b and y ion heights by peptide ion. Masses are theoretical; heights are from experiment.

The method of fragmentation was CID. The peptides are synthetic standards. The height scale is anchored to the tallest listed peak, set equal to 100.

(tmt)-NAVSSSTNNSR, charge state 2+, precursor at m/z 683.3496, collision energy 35
262.151 <14> y2, 344.213 <52> b1, 376.194 <24> y3, 415.250 <76> b2, 490.237 <14> y4, 511.747 <7> y10²⁺
514.319 <81> b3, 591.284 <31> y5, 601.351 <62> b4, 678.317 <5> y6, 688.383 <10> b5, 765.349 <33> y7
775.415 <29> b6, 852.381 <100> y8, 876.462 <19> b7, 951.449 <48> y9, 990.505 <19> b8, 1022.486 <60> y10
1104.548 <19> b9, 1191.580 <26> b10

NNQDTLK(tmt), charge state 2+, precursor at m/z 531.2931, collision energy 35
229.093 <9> b2, 353.221 <1> y4²⁺, 357.152 <13> b3, 376.276 <100> y1, 417.250 <29> y5²⁺, 472.179 <24> b4
474.272 <16> y6²⁺, 489.360 <49> y2, 573.226 <16> b5, 590.407 <29> y3, 686.310 <26> b6, 705.434 <35> y4
833.493 <18> y5

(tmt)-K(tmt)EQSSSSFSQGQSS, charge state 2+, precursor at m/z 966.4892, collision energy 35
506.221 <2> y5, 587.428 <10> b1, 593.253 <2> y6, 596.832 <8> b7²⁺, 670.367 <14> b8²⁺, 713.883 <14> b9²⁺
716.471 <10> b2, 740.321 <2> y7, 777.912 <55> b10²⁺, 806.423 <30> b11²⁺, 827.353 <1> y8, 844.529 <9> b3
870.452 <100> b12²⁺, 914.385 <32> y9, 931.561 <7> b4, 1001.417 <1> y10, 1018.593 <6> b5, 1088.449 <2> y11
1105.625 <7> b6, 1192.657 <9> b7, 1339.726 <17> b8, 1426.758 <9> b9, 1554.816 <3> b10, 1611.838 <3> b11

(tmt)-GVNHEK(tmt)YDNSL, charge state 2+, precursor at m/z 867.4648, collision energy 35
287.192 <1> b1, 386.260 <2> b2, 500.303 <5> b3, 562.335 <8> b6²⁺, 637.362 <5> b4, 643.867 <5> b7²⁺
701.380 <100> b8²⁺, 758.401 <17> b9²⁺, 766.405 <9> b5, 801.917 <6> b10²⁺, 968.525 <9> y6, 1097.568 <5> y7
1234.627 <4> y8, 1348.669 <4> y9